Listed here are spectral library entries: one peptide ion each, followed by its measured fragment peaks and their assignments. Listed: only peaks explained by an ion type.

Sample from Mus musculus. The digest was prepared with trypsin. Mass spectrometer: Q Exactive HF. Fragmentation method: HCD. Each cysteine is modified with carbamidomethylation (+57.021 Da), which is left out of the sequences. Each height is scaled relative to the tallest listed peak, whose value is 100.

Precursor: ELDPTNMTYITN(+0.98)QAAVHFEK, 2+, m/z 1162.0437
129.102 8 y1-H2O+
147.113 8 y1+
171.112 14 int. AV
181.097 8 int. PT-H2O
199.107 16 int. PT
215.139 16 a2+
225.122 7 b2-H2O+
244.090 6 int. N(+0.98)Q
276.155 6 y2+
285.132 7 int. HF
295.137 24 int. PTN-H2O
313.150 45 int. PTN
340.149 7 b3-H2O+
358.160 7 b3+
423.223 31 y3+
444.189 25 int. PTNM
538.247 14 b5-H2O+
545.240 7 int. PTNMT
560.282 89 y4+
652.290 6 b6-H2O+
659.349 20 y5+
730.387 15 y6+
783.335 22 b7-H2O+
801.418 14 y7+
902.392 7 b8+
912.459 24 y8-NH3+
929.485 55 y8+
974.459 7 y17-H2O++
983.466 18 y17++
1044.510 65 y9+
1127.547 6 y10-H2O+
1145.552 100 y10+
1258.643 55 y11+
1421.695 54 y12+
1522.740 56 y13+
1653.790 24 y14+
Probability: 99%

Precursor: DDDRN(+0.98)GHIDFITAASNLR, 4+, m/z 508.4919
120.081 82 Imm-F
145.097 8 int. TA-CO
158.091 13 y1-NH3+
159.077 7 int. AS
173.092 8 int. TA
175.119 64 y1+
187.143 8 int. IT-CO
201.122 33 int. ID-CO
202.082 9 int. SN
215.137 6 int. IT
229.116 8 int. ID
271.174 7 y2-NH3+
288.202 15 y2+
402.243 8 y3+
406.150 19 b7++
462.690 7 b8++
489.278 43 y4+
520.206 100 b9++
560.314 42 y5+
593.742 19 b10++
594.244 21 b10++ iso1
617.213 6 b5+
631.348 22 y6+
691.804 7 b12-H2O++
732.394 7 y7+
Probability: 95%

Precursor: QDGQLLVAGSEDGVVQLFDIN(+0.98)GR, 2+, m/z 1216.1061
175.118 19 y1+
186.088 14 int. GQ
215.113 4 y2-NH3+
227.176 4 int. LL
232.140 100 y2+
283.103 6 b3-H2O+
299.171 6 int. GQL
301.113 38 b3+
347.166 45 y3+
411.163 6 b4-H2O+
412.145 45 b4-NH3+
414.195 20 int. DGQL
429.171 23 b4+
460.249 53 y4+
525.230 45 b5-NH3+
542.257 7 b5+
575.274 17 y5+
637.328 5 b6-H2O+
638.315 24 b6-NH3+
655.340 8 b6+
722.345 20 y6+
737.380 6 b7-NH3+
754.412 5 b7+
835.429 13 y7+
963.477 17 y8+
1062.551 19 y9+
1218.644 40 y11+
1333.672 8 y12+
1549.738 5 y14+
1606.759 41 y15+
1677.802 64 y16+
1776.879 33 y17+
2003.033 5 y19+
Probability: 99%